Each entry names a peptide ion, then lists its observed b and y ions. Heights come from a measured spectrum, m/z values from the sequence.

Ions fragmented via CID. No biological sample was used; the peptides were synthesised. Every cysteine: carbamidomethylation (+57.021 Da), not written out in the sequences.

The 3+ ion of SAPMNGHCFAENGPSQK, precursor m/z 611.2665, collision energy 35
m/z 601.740 (I 77) <b11^2+>, m/z 723.315 (I 38) <y13^2+>,
m/z 788.835 (I 38) <y14^2+>, m/z 837.362 (I 999) <y15^2+>

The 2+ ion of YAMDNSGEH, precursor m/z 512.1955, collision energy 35
m/z 156.077 (I 10) <y1>, m/z 235.108 (I 420) <b2>,
m/z 342.141 (I 50) <y3>, m/z 366.148 (I 50) <b3>,
m/z 395.145 (I 270) <y7^2+>, m/z 429.173 (I 110) <y4>,
m/z 430.664 (I 50) <y8^2+>, m/z 481.175 (I 130) <b4>,
m/z 543.216 (I 150) <y5>, m/z 595.218 (I 20) <b5>,
m/z 658.243 (I 400) <y6>, m/z 789.283 (I 999) <y7>,
m/z 860.320 (I 110) <y8>, m/z 868.314 (I 20) <b8>

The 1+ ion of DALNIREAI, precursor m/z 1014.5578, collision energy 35
m/z 414.198 (I 20) <b4>, m/z 488.283 (I 20) <y4>,
m/z 527.282 (I 20) <b5>, m/z 601.367 (I 20) <y5>,
m/z 683.383 (I 70) <b6>, m/z 715.410 (I 20) <y6>,
m/z 812.426 (I 40) <b7>, m/z 828.494 (I 20) <y7>,
m/z 883.463 (I 40) <b8>, m/z 899.531 (I 999) <y8>

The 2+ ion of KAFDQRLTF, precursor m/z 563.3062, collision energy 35
m/z 166.086 (I 10) <y1>, m/z 200.139 (I 40) <b2>,
m/z 267.134 (I 40) <y2>, m/z 347.208 (I 50) <b3>,
m/z 373.701 (I 40) <b6^2+>, m/z 430.243 (I 60) <b7^2+>,
m/z 462.235 (I 719) <b4>, m/z 463.740 (I 150) <y7^2+>,
m/z 480.767 (I 380) <b8^2+>, m/z 499.259 (I 30) <y8^2+>,
m/z 536.319 (I 50) <y4>, m/z 664.378 (I 999) <y5>,
m/z 746.394 (I 40) <b6>, m/z 779.405 (I 190) <y6>,
m/z 859.478 (I 50) <b7>, m/z 926.473 (I 400) <y7>,
m/z 997.510 (I 529) <y8>

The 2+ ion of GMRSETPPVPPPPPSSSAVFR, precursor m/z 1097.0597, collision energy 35
m/z 345.170 (I 20) <b3>, m/z 421.256 (I 10) <y3>,
m/z 432.202 (I 40) <b4>, m/z 492.293 (I 30) <y4>,
m/z 522.777 (I 30) <y10^2+>, m/z 526.763 (I 10) <b10^2+>,
m/z 561.245 (I 180) <b5>, m/z 571.304 (I 10) <y11^2+>,
m/z 575.290 (I 10) <b11^2+>, m/z 579.325 (I 20) <y5>,
m/z 619.830 (I 30) <y12^2+>, m/z 662.293 (I 70) <b6>,
m/z 666.357 (I 30) <y6>, m/z 753.389 (I 10) <y7>,
m/z 764.385 (I 20) <b15^2+>, m/z 766.417 (I 130) <y15^2+>,
m/z 807.901 (I 10) <b16^2+>, m/z 816.941 (I 10) <y16^2+>,
m/z 850.442 (I 30) <y8>, m/z 851.417 (I 20) <b17^2+>,
m/z 856.398 (I 50) <b8>, m/z 886.935 (I 20) <b18^2+>,
m/z 924.978 (I 30) <y18^2+>, m/z 947.495 (I 100) <y9>,
m/z 955.467 (I 759) <b9>, m/z 1003.029 (I 60) <y19^2+>,
m/z 1010.004 (I 50) <b20^2+>, m/z 1044.547 (I 160) <y10>,
m/z 1052.519 (I 140) <b10>, m/z 1068.549 (I 80) <y20^2+>,
m/z 1141.600 (I 110) <y11>, m/z 1149.572 (I 50) <b11>,
m/z 1238.653 (I 999) <y12>, m/z 1246.625 (I 50) <b12>,
m/z 1337.721 (I 30) <y13>, m/z 1434.774 (I 80) <y14>,
m/z 1440.730 (I 20) <b14>, m/z 1527.762 (I 10) <b15>,
m/z 1531.827 (I 490) <y15>, m/z 1614.794 (I 20) <b16>,
m/z 1632.874 (I 190) <y16>, m/z 1761.917 (I 30) <y17>,
m/z 1772.864 (I 20) <b18>, m/z 1848.949 (I 30) <y18>,
m/z 1871.932 (I 40) <b19>

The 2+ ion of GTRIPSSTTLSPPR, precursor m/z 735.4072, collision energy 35
m/z 315.178 (I 219) <b3>, m/z 350.193 (I 31) <b7^2+>,
m/z 369.224 (I 125) <y3>, m/z 386.222 (I 31) <y7^2+>,
m/z 400.717 (I 62) <b8^2+>, m/z 428.262 (I 94) <b4>,
m/z 429.738 (I 16) <y8^2+>, m/z 451.241 (I 16) <b9^2+>,
m/z 456.257 (I 78) <y4>, m/z 507.783 (I 16) <b10^2+>,
m/z 521.780 (I 31) <y10^2+>, m/z 525.314 (I 16) <b5>,
m/z 551.299 (I 16) <b11^2+>, m/z 569.341 (I 47) <y5>,
m/z 578.322 (I 62) <y11^2+>, m/z 599.825 (I 62) <b12^2+>,
m/z 612.346 (I 47) <b6>, m/z 648.351 (I 125) <b13^2+>,
m/z 656.373 (I 94) <y12^2+>, m/z 670.388 (I 109) <y6>,
m/z 699.378 (I 109) <b7>, m/z 706.896 (I 94) <y13^2+>,
m/z 771.436 (I 47) <y7>, m/z 800.426 (I 16) <b8>,
m/z 858.468 (I 62) <y8>, m/z 901.474 (I 47) <b9>,
m/z 945.500 (I 78) <y9>, m/z 1014.558 (I 94) <b10>,
m/z 1042.553 (I 999) <y10>, m/z 1101.590 (I 328) <b11>,
m/z 1155.637 (I 297) <y11>, m/z 1295.695 (I 172) <b13>